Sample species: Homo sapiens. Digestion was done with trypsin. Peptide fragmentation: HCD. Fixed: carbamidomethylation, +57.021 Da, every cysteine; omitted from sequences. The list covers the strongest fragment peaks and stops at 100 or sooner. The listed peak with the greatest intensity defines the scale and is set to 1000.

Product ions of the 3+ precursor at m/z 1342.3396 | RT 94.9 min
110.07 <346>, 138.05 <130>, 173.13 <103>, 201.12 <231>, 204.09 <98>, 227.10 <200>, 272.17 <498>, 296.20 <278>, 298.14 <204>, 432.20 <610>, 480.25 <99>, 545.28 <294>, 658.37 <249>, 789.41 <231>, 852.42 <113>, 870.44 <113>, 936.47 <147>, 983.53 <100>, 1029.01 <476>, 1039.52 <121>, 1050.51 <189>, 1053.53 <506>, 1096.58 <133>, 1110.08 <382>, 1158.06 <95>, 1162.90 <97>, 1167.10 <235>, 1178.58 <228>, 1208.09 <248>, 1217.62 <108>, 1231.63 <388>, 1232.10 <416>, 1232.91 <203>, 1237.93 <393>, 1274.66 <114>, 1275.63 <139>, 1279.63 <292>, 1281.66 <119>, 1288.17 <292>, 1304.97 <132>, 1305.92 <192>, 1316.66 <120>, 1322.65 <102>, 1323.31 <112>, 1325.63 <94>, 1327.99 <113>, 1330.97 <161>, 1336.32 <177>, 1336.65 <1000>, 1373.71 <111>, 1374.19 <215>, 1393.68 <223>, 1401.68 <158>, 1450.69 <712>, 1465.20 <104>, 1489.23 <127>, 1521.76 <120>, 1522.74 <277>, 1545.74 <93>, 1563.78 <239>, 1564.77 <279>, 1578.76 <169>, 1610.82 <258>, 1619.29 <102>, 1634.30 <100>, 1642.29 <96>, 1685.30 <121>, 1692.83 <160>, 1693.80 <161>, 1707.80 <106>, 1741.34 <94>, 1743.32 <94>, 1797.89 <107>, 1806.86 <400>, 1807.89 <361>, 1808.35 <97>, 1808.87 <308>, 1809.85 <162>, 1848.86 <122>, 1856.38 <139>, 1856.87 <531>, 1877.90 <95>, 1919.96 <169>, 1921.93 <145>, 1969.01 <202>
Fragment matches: 272.17 [y2], 432.20 [y3], 545.28 [y4], 658.37 [y5], 789.41 [y6], 936.47 [y7], 1050.51 [y8], 1178.58 [y9], 1279.63 [y10], 1393.68 [y11], 1450.69 [y12], 1563.78 [y13], 1692.83 [y14], 1806.86 [y15], 1919.96 [y16], 1029.01 [y17^2], 1208.09 [y21^2], 1465.20 [y25^2], 1521.76 [y26^2], 1642.29 [y28^2], 1807.89 [y31^2], 1856.38 [y32^2], 1237.93 [y32^3], 1275.63 [y33^3], 201.12 [b2], 870.44 [b8], 983.53 [b9], 1610.82 [b14], 1969.01 [b18], 1053.53 [b19^2], 1110.08 [b20^2], 1167.10 [b21^2], 1231.63 [b22^2], 1288.17 [b23^2], 1316.66 [b24^2], 1373.71 [b25^2], 1545.74 [y13-18], 296.20 [b3-18], 852.42 [b8-18], 1322.65 [b12-17], 173.13 [a2], 1336.32 [precursor-18^3], 1336.65 [precursor-17^3], 227.10 [int(PE)], 298.14 [int(PEA)], 110.07 [imm H], 1564.77 [y13+i], 1856.87 [y32^2+i]
Interpretation: ISLPEAMQLLQDRDTGTVHLNELGNTQNFMLLCPR (0.99)
Formula: C172H282N50O55S3
Theoretical neutral mass: 4023.9969 Da
Error: +0.0 ppm
Intensity explained: 71%
Cleavages seen: 24 of 34
Protein: Pre-rRNA-processing protein TSR1 homolog (TSR1, Q2NL82)
Taxon: Homo sapiens
Neutral mass: 4023.997 Da
Order not shown by the fragments: I1-S2, E5-M7, Q11-D14, T15-V18, P34-R35